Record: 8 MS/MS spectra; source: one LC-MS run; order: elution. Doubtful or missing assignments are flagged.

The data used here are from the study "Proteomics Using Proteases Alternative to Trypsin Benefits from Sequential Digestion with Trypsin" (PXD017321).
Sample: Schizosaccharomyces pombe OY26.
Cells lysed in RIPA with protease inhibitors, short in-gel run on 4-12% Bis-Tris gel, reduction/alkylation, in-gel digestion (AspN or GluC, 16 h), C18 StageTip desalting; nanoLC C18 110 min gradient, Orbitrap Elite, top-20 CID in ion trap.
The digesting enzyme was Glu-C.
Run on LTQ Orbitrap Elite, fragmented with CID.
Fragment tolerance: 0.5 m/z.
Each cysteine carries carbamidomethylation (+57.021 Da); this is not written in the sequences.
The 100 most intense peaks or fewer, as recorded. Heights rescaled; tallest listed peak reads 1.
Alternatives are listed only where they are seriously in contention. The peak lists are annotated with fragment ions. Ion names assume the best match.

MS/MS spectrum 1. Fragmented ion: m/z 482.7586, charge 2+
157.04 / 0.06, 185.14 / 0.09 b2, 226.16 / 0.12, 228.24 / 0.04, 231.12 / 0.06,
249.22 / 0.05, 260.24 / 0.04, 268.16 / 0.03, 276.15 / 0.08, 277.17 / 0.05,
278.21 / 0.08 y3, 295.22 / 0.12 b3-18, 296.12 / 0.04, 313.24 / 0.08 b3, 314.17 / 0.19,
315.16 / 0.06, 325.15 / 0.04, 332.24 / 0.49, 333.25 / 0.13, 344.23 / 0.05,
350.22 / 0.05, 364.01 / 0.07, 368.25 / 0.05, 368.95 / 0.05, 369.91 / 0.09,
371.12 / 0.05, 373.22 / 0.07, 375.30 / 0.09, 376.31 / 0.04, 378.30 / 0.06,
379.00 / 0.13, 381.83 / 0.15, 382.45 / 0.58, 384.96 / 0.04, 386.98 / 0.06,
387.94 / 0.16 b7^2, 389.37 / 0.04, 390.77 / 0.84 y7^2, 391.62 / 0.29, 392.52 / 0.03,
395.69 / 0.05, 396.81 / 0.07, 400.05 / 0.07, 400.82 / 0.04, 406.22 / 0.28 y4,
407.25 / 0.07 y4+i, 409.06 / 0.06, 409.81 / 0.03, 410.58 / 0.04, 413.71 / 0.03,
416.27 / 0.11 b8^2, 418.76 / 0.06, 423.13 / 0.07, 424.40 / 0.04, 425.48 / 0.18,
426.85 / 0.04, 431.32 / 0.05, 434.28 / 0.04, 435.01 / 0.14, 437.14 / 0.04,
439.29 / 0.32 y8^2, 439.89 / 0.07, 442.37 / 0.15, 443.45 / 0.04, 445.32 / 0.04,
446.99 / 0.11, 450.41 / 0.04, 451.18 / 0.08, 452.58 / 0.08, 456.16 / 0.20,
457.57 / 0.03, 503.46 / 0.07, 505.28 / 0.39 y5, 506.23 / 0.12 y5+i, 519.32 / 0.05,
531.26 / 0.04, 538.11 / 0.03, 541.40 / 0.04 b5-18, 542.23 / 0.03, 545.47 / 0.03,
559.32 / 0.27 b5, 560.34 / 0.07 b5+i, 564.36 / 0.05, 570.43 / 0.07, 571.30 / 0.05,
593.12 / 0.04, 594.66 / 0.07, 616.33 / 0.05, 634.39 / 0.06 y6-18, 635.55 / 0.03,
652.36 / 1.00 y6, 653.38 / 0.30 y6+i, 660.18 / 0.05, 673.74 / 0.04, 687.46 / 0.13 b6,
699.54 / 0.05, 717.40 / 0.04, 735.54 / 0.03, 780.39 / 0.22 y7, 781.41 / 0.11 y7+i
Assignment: SPKFVKSGD
Reliability: 0.99

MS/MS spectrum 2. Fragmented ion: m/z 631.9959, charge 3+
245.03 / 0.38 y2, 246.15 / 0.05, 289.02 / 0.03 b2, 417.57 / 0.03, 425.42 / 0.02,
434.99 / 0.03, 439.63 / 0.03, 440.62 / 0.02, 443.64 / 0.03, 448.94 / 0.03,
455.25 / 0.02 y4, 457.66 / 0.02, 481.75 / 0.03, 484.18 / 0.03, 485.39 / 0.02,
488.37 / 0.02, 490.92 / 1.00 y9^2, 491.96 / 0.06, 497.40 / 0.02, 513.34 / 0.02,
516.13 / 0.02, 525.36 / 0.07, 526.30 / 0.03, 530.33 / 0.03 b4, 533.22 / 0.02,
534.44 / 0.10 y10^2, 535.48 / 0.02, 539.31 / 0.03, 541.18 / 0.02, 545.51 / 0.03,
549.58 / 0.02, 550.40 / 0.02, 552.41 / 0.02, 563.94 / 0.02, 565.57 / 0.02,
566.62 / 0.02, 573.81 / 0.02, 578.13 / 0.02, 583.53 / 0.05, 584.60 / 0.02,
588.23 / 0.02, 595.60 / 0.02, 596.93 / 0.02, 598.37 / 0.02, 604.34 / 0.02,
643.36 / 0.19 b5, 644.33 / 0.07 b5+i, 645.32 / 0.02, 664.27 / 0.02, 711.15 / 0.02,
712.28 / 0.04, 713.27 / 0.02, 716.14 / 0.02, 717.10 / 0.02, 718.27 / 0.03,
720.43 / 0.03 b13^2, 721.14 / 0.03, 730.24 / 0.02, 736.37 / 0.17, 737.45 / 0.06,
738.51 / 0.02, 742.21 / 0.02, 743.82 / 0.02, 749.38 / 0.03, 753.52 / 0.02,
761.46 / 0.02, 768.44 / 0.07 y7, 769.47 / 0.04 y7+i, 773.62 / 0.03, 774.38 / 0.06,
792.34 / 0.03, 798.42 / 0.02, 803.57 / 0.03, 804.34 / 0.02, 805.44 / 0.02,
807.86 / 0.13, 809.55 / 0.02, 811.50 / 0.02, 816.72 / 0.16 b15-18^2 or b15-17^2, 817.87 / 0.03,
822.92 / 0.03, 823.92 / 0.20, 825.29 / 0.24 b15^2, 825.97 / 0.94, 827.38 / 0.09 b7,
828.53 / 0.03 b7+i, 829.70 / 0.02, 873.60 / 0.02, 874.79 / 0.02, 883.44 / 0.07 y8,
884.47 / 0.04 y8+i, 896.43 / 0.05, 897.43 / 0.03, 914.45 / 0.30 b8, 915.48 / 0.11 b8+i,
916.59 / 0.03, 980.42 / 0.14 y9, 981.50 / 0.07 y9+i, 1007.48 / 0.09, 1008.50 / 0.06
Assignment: CQKLLPSSPN[Deamidated]GKQPLPE
Reliability: 0.98

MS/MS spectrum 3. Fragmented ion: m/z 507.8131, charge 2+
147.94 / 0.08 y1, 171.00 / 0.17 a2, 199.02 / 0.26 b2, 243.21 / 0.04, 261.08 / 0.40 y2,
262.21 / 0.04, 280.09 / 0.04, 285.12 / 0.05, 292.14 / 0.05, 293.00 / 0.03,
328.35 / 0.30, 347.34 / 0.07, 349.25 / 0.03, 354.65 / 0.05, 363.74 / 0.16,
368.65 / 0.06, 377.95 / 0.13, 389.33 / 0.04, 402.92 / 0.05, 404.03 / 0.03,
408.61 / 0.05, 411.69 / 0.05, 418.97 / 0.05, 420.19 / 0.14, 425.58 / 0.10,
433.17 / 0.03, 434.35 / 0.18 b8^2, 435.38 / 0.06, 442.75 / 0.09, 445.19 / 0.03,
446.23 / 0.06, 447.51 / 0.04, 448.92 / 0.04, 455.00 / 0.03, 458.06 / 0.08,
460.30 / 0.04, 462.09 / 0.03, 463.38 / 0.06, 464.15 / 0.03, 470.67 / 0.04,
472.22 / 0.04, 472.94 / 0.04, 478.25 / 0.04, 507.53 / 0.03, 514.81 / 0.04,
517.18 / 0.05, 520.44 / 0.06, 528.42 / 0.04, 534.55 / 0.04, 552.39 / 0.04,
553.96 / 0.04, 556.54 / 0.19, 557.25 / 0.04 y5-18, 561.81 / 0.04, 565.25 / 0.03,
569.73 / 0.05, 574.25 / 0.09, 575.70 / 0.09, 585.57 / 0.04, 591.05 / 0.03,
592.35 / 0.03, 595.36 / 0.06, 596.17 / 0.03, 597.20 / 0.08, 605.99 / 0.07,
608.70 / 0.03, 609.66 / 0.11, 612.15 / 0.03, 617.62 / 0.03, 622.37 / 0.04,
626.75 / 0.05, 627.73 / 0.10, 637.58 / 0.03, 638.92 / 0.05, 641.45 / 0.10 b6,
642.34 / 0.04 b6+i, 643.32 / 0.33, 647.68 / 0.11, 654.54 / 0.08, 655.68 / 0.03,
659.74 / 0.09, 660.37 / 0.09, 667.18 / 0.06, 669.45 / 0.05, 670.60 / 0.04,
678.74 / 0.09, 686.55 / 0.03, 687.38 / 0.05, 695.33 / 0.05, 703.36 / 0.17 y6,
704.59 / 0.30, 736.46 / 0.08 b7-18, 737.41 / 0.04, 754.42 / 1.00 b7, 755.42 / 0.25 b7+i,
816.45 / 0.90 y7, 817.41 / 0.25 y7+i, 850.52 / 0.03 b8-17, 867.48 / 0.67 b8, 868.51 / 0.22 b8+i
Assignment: VVLKNSIIE
Reliability: 0.99

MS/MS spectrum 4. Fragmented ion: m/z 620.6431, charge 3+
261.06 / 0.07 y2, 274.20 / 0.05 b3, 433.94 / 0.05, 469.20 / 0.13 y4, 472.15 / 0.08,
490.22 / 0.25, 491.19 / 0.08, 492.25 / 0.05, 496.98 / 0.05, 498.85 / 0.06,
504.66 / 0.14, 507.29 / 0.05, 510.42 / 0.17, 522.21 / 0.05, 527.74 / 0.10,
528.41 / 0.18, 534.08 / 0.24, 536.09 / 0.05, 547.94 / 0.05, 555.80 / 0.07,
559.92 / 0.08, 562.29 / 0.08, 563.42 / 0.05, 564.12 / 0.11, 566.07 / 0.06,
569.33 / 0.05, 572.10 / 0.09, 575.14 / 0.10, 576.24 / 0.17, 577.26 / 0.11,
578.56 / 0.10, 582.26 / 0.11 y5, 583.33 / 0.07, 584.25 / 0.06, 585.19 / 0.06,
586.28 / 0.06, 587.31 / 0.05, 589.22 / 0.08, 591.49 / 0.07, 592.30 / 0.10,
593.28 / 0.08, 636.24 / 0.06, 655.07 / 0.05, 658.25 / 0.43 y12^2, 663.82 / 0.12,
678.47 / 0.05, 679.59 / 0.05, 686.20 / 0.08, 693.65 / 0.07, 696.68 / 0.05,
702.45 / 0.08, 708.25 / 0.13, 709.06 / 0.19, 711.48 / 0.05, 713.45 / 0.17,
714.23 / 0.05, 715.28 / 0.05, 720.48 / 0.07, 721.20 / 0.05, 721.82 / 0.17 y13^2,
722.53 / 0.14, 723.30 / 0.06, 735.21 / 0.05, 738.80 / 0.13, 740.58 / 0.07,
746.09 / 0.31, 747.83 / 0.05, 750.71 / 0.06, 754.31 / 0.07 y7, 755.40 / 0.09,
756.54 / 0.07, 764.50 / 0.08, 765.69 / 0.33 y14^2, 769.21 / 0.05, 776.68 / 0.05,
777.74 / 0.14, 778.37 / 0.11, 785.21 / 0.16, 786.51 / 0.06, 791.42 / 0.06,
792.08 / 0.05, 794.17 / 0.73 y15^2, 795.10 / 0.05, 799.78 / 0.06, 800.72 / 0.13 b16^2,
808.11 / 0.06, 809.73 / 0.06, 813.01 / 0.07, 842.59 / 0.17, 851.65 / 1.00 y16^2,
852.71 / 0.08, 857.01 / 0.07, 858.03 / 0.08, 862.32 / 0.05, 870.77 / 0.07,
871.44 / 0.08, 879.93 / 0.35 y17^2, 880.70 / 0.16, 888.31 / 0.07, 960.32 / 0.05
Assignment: TGN[Deamidated]GSQTSPFKTAIHALE
Reliability: 0.70

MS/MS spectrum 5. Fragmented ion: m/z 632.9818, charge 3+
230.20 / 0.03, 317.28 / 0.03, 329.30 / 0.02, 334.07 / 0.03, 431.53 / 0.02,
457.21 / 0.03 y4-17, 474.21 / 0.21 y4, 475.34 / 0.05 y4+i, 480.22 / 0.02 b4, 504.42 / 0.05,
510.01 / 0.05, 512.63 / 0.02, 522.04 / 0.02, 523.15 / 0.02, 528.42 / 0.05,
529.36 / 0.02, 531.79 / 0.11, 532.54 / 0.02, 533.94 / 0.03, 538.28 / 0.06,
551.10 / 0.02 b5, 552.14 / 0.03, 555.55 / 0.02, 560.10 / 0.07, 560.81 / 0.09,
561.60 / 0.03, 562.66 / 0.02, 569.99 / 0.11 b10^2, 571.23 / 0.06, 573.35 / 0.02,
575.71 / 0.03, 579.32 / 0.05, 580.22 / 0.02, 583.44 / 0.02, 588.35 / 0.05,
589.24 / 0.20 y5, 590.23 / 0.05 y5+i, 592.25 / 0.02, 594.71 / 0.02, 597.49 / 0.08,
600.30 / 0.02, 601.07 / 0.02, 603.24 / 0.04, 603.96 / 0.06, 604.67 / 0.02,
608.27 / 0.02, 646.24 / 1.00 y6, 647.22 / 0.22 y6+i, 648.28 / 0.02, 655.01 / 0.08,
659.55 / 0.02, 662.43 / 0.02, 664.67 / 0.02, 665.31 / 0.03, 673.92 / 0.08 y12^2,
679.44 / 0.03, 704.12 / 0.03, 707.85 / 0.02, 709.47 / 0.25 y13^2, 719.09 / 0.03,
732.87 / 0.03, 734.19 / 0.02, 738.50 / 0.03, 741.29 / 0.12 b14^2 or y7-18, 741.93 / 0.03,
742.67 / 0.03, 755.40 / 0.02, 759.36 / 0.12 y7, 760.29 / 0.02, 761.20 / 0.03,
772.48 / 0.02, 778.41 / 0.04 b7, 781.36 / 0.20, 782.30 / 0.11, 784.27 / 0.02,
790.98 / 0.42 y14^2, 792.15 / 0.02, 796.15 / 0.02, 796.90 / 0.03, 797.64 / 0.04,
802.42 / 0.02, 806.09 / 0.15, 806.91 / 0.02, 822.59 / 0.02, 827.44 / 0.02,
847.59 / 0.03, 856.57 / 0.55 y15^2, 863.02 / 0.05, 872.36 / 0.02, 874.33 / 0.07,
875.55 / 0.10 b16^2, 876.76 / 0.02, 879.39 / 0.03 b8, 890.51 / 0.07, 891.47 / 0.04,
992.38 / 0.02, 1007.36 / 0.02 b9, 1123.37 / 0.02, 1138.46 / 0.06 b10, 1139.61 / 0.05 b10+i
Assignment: GQMYAQVTKMLGN[Deamidated]GRIE
Reliability: 0.95

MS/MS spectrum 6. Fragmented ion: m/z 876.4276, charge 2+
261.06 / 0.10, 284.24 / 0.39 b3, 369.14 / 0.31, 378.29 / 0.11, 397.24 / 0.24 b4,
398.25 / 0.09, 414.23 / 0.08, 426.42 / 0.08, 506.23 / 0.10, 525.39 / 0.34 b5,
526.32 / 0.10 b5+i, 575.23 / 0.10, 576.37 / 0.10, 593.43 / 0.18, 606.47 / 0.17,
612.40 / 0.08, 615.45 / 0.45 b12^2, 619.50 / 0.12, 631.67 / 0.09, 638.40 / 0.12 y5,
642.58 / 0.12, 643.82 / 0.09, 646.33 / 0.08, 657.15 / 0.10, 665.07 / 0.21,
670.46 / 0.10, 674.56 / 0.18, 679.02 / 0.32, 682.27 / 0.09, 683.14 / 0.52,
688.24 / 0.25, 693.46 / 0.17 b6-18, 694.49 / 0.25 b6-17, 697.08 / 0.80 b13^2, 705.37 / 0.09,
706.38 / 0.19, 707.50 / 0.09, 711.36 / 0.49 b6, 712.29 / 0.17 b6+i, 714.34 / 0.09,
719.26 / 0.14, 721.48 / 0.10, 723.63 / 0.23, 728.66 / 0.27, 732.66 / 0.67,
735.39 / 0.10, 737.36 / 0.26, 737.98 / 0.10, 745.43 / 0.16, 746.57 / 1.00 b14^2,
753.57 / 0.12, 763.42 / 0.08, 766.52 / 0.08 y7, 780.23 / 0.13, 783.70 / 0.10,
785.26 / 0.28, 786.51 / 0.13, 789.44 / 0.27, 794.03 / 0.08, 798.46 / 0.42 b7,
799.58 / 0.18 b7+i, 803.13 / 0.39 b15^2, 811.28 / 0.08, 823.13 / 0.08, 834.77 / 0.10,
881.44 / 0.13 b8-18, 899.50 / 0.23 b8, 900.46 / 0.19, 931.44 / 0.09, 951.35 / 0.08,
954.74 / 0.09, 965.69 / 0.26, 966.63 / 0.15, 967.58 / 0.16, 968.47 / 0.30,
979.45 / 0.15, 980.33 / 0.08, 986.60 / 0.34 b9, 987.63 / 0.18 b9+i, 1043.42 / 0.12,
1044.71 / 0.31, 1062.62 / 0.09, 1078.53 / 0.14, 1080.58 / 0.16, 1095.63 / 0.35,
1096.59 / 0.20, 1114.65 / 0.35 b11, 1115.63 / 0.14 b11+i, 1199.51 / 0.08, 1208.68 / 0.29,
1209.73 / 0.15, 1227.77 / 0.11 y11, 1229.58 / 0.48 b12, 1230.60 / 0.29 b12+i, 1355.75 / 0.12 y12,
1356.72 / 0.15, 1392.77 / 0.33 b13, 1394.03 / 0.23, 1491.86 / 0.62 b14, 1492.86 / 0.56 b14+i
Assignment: PADIKWSTSGADYVIE
Reliability: 0.99

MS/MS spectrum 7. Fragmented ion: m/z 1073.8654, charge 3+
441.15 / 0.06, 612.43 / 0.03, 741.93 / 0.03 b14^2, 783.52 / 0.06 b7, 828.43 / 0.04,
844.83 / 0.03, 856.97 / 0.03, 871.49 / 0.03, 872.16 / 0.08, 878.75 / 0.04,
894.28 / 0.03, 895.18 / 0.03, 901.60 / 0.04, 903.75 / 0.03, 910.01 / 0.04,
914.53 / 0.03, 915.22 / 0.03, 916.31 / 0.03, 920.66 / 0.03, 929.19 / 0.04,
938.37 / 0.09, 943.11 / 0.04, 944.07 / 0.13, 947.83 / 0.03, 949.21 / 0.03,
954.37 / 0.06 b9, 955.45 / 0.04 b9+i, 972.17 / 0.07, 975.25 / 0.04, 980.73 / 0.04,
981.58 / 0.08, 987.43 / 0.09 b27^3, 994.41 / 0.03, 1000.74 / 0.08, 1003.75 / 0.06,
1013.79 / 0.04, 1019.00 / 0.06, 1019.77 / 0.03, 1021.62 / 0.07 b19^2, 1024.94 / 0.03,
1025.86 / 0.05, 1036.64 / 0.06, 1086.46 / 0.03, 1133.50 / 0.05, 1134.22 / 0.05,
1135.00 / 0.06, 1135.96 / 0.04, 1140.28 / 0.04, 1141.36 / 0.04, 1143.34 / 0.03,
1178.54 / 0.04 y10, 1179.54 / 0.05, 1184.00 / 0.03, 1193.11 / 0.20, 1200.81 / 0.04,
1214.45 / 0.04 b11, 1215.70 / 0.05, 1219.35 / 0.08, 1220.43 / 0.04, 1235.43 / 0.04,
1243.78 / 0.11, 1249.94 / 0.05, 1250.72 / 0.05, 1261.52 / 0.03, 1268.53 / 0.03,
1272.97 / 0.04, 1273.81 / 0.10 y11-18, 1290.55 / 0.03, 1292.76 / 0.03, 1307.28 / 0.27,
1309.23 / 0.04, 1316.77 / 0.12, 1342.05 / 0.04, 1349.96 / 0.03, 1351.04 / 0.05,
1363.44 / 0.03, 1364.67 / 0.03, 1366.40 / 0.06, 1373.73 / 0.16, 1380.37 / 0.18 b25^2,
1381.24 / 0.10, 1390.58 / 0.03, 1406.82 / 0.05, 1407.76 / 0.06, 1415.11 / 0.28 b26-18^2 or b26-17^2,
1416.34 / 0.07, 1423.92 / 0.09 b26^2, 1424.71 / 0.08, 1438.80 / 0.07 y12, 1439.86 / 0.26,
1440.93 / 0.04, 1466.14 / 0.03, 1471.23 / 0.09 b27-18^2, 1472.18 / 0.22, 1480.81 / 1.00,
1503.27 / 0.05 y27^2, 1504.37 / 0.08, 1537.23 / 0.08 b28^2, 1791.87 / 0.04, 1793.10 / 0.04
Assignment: TIKPPMN[Deamidated]GNPYGPNPSDFLSRVNNFSIIE
Reliability: 0.90
Also possible: TIKPPMNGN[Deamidated]PYGPNPSDFLSRVNNFSIIE, probability 0.05
Positional isomers that this scan does not fully resolve.

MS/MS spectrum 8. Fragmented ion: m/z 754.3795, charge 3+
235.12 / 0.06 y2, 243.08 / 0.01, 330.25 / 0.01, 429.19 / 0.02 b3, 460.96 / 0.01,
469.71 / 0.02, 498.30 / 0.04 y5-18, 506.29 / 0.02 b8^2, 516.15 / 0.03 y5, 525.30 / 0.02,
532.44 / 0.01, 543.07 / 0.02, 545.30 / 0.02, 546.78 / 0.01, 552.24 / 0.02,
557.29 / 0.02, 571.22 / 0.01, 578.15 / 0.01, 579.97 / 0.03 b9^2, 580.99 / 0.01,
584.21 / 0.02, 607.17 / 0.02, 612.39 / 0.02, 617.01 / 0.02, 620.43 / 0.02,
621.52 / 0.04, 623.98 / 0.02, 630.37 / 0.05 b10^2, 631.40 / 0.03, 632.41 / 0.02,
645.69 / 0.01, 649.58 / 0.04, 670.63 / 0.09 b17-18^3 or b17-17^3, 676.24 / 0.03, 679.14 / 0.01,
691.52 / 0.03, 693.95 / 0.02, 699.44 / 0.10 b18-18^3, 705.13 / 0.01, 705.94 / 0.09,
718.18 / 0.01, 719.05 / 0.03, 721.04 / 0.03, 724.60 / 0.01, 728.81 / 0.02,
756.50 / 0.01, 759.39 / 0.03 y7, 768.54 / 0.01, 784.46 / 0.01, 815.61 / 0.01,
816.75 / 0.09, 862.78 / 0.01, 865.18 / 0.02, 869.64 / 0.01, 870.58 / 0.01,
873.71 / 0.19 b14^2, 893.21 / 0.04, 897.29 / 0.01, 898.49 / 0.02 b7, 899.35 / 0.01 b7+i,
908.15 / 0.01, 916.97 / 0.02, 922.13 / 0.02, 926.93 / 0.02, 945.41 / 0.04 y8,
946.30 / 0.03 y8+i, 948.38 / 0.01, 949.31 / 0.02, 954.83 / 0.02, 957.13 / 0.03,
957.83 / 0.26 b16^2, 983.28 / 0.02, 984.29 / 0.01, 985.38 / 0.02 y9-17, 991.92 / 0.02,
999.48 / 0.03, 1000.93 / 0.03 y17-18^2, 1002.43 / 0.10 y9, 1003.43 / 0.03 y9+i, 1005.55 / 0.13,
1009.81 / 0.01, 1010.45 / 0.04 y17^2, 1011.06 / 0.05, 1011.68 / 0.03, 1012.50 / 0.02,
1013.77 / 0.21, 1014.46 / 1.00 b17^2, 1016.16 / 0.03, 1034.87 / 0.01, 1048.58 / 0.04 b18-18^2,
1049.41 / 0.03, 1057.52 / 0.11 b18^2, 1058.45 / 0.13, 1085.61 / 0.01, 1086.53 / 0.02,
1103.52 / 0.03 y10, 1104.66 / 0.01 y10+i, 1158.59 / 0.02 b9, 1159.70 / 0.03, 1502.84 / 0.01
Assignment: [Delta:H(2)C(2)]-SEWNKLNLFTGWKDPALSE
Reliability: 0.85